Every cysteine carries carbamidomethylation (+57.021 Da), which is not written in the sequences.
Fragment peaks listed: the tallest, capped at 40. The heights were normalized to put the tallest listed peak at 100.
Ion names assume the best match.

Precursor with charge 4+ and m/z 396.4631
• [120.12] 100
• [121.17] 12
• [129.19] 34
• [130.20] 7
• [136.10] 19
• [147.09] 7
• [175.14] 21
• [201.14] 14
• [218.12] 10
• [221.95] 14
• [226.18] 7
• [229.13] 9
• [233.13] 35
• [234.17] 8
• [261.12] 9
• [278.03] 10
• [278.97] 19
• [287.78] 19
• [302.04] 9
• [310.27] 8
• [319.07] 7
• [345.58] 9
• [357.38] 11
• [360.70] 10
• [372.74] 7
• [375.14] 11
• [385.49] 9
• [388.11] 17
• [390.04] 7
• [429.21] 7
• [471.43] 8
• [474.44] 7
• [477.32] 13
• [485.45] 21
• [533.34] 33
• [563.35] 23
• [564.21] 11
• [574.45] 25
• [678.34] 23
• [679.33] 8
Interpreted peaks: 147.09 y1+, 218.12 y2+, 477.32 y4+, 574.45 y5+, 287.78 y5++, 360.70 y10+++, 261.12 b2+, 129.19 y1-H2O+, 201.14 y2-NH3+, 357.38 b7-H2O++, 233.13 a2+, 120.12 imm. F, 136.10 imm. Y
Peptide candidates:
#1 FIDKVGAYDPMKAK 99%
Calculated monoisotopic mass: 1581.8225 Da | Precursor mass error: +0.5 ppm | Intensity explained: 48% | Cleavages seen: 6 of 13 | Protein match: Small ribosomal subunit protein bS16 (rpsP, A9W0G1) | Location: 33-46 | Species: Methylorubrum extorquens | Measured neutral mass: 1581.823 Da

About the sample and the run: In terms of species, the sample is from Methylorubrum extorquens PA1. Sample conditions: strain: PA1; material: bacterial cells; setting: in planta (Arabidopsis thaliana phyllosphere). The sample was digested using trypsin. Spectra from Orbitrap Fusion, fragmentation method HCD. The fragment scans are low resolution (about ±0.5 m/z).